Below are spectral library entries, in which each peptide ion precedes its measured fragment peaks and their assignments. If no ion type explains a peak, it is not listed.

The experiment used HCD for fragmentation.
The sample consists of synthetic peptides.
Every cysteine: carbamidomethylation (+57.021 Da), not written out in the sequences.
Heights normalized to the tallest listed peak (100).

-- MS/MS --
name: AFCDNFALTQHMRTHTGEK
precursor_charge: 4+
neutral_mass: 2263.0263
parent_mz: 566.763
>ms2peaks
110.071   30 (imm H)
120.081   100 (imm F)
129.102   52 (y1-H2O)
130.086   14 (y1-NH3)
133.043   21 (imm C(cam))
147.112   26 (y1)
191.118   49 (a2)
219.112   17 (b2)
276.065   13 (int(CD))
390.108   8 (int(CDN))
434.225   10 (y4)
480.246   8 (y8 2+)
540.260   9 (y9-NH3 2+)
548.774   11 (y9 2+)
604.293   11 (y10-NH3 2+)
612.799   9 (y10 2+)
654.313   9 (y6-H2O)
663.321   46 (y11 2+)
682.648   9 (y17 3+)
710.850   8 (y12-H2O 2+)
711.359   10 (y12-NH3 2+)
719.867   47 (y12 2+)
755.385   41 (y13 2+)
828.913   16 (y14 2+)
885.937   8 (y15 2+)
886.435   12 (y15 2+ M+1)
943.453   9 (y16 2+)
Match confidence: confident, 99%

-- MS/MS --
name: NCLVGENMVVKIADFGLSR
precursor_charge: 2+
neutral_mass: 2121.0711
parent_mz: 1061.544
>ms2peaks
275.080   61 (b2)
360.168   11 (a3)
388.162   72 (b3)
470.205   8 (b4-NH3)
487.233   26 (b4)
579.321   67 (y5)
673.297   8 (b6)
694.354   13 (y6)
765.390   38 (y7)
818.426   16 (y15 2+)
818.927   19 (y15 2+ M+1)
867.963   24 (y16 2+)
878.474   36 (y8)
918.376   10 (b8)
924.495   23 (y17 2+)
1004.516   13 (y18 2+)
1006.560   47 (y9)
1017.447   13 (b9)
1052.534   41 (prec-H2O 2+)
1053.030   100 (prec-NH3 2+)
1105.628   41 (y10)
1204.698   28 (y11)
1335.747   22 (y12)
1357.691   19 (b12)
1449.774   27 (y13)
1543.765   26 (b14)
1578.821   9 (y14)
1579.831   10 (y14 M+1)
1618.807   15 (y15-NH3)
1635.839   84 (y15)
1734.920   29 (y16)
Match confidence: confident, 99%

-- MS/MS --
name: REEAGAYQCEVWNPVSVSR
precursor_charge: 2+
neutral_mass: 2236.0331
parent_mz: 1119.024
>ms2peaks
112.086   9 (imm R-NH3)
157.108   8 (y1-H2O)
158.092   10 (y1-NH3)
159.091   23 (imm W)
169.133   9 (int(PV-CO))
175.119   35 (y1)
197.127   9 (int(PV))
245.123   16 (y2-NH3)
262.150   9 (y2)
266.149   11 (int(PVS-H2O))
269.122   10 (b2-NH3)
284.160   13 (int(PVS))
286.151   14 (b2)
290.081   6 (int(CE))
301.127   6 (int(WN))
387.199   13 (a3)
389.144   6 (int(CEV))
398.167   12 (b3-NH3)
415.193   21 (b3)
448.252   18 (y4)
586.293   6 (a6)
597.262   9 (b6-NH3)
614.287   16 (b6)
627.345   13 (y6-NH3)
644.369   33 (y6)
741.388   15 (y7-NH3)
749.354   8 (a7)
758.412   12 (y7)
760.320   7 (b7-NH3)
777.350   16 (b7)
888.383   7 (b8-NH3)
905.406   16 (b8)
944.501   17 (y8)
1043.560   19 (y9)
1065.450   7 (b9)
1110.022   14 (prec-H2O 2+)
1110.512   100 (prec-NH3 2+)
1177.456   15 (b10-NH3)
1194.489   28 (b10)
1265.546   17 (a11)
1276.514   8 (b11-NH3)
1293.560   23 (b11)
1332.630   8 (y11)
1451.637   13 (a12)
1460.676   10 (y12)
1479.626   13 (b12)
1565.671   8 (a13)
1576.647   15 (b13-NH3)
1593.673   23 (b13)
1822.844   8 (y16)
Match confidence: confident, 99%